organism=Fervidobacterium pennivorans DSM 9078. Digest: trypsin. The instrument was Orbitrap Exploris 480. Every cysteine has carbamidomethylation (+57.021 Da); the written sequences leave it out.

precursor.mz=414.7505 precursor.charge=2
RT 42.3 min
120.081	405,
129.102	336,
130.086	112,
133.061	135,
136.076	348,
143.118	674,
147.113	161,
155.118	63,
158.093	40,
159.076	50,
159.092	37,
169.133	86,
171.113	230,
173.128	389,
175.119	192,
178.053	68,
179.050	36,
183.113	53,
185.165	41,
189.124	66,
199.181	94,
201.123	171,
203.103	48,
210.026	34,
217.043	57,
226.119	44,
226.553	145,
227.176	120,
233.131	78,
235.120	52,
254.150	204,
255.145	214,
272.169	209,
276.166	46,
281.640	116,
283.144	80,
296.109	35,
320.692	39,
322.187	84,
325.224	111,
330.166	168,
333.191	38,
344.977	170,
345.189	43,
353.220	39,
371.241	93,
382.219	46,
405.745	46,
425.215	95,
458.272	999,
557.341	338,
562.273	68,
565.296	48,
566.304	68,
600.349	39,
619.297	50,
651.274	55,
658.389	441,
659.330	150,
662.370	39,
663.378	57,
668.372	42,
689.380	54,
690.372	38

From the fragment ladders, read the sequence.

A precursor at m/z 414.7505 with charge 2+ means a neutral mass of 827.486 Da.

Reading from the C-terminal end, the y series starts at water plus a proton (19.018):
y1 175.119: +156.101 = R
y2 272.169: +97.050 = P
y3 371.241: +99.072 = V
y4 458.272: +87.031 = S
y5 557.341: +99.069 = V
y6 658.389: +101.048 = T
How far from the last y ion to MH+? 170.10 = a mass that would fit A + V, or G + L/I

These singly charged ions give only part of the sequence: [170.10 Da]TVSVPR.

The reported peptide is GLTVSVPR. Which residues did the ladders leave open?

The gap of 170.10 is GL, calculated 170.106.
Total: 827.487 Da calculated, 827.486 Da from the precursor.

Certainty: 0.99
Assignments:
mz,ion
143.12,a(2)
158.09,y(1)-NH3
171.11,b(2)
173.13,internal-TV-CO
175.12,y(1)
183.11,internal-TV-H2O
201.12,internal-TV
254.15,b(3)-H2O
255.15,y(2)-NH3
272.17,y(2)
320.69,y(6)-H2O 2+
353.22,b(4)-H2O
371.24,y(3)
405.75,precursor-H2O 2+
458.27,y(4)
557.34,y(5)
658.39,y(6)